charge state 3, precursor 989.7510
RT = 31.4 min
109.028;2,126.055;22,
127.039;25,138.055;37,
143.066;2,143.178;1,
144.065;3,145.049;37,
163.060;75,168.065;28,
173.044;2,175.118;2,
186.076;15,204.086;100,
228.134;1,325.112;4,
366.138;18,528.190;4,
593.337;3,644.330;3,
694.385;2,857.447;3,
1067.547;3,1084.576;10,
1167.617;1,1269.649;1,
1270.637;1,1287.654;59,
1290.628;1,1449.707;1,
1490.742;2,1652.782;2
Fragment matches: 175.118 is y1 | 593.337 is y5 | 694.385 is y6 | 857.447 is y7 | 228.134 is b2 | 138.055 is HexNAc fragment oxonium | 144.065 is HexNAc fragment oxonium | 168.065 is HexNAc-2H2O oxonium | 186.076 is HexNAc-H2O oxonium | 204.086 is HexNAc oxonium | 366.138 is HexHexNAc oxonium | 528.190 is Hex2HexNAc oxonium | 644.330 is Y1++ | 1084.576 is Y0 | 1287.654 is Y1 | 1490.742 is Y2 | 1652.782 is Y3
Candidate sequences:
- LNYTGTFIR plus an N-glycan near 1882 Da; its composition is open, taking the precursor as the M+1 isotope peak (90%)
Observed mass: 2966.231 Da

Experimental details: The specimen is from Prorocentrum donghaiense. Experimental condition: material: cells (field phytoplankton); setting: coastal sea, dinoflagellate bloom area; extract: tryptic peptides, high-pH reversed-phase fraction. Peptides were produced with trypsin as the protease. These are HCD spectra acquired on Q Exactive HF.